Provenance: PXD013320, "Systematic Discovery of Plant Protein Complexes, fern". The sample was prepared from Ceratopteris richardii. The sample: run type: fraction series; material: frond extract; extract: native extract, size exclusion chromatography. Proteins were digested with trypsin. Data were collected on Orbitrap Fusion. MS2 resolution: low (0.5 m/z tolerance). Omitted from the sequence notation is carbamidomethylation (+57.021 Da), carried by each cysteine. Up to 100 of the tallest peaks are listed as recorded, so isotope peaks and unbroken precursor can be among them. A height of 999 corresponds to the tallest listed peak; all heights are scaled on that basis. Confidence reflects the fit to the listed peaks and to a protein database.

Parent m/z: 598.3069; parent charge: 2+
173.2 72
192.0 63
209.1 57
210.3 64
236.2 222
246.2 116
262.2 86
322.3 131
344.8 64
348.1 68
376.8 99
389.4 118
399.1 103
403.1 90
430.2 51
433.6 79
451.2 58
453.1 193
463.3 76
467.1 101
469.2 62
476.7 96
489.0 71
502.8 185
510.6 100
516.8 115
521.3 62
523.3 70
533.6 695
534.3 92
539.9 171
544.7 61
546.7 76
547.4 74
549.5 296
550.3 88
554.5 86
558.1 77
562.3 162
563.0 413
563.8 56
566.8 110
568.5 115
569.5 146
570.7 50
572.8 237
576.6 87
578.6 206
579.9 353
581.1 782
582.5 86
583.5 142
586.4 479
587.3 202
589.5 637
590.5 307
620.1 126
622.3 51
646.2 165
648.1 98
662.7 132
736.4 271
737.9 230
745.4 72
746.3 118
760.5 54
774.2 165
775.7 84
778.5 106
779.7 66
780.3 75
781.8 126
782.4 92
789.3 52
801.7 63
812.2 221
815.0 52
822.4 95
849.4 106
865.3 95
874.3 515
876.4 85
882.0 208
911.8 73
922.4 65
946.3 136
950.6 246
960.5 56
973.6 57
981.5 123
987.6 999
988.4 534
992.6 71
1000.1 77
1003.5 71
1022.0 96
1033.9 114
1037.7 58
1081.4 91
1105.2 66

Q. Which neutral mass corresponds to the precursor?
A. Computed: 1194.599 Da. Method: (m/z − 1.00728) × 2.

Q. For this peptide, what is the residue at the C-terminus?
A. Arginine, written R.

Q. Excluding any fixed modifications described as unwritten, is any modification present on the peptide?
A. Nope.

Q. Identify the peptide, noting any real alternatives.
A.
  AHLEVVEGDAR 0.99

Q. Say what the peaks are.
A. 209.1 = b_2; 246.2 = y_2; 322.3 = b_3; 451.2 = b_4; 547.4 = y_5; 563.0 = y_10++; 589.5 = p-H2O++; 646.2 = y_6; 745.4 = y_7; 778.5 = b_7; 779.7 = b_7 M+1; 874.3 = y_8; 922.4 = a_9; 950.6 = b_9; 987.6 = y_9; 988.4 = y_9 M+1; 1003.5 = b_10-H2O

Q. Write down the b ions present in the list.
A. b2, b3, b4, b7 and b9.

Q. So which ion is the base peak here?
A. Identity of m/z 987.6: y_9 - the last 9 residues (LEVVEGDAR), charge 1+.

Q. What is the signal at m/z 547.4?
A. Peak m/z 547.4 -> y_5: the last 5 residues (EGDAR), charge 1+.

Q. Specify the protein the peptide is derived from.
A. Phosphoadenosine phosphosulphate reductase domain-containing protein (KP509_13G069400, A0A8T2TIT6), residues 241 to 251.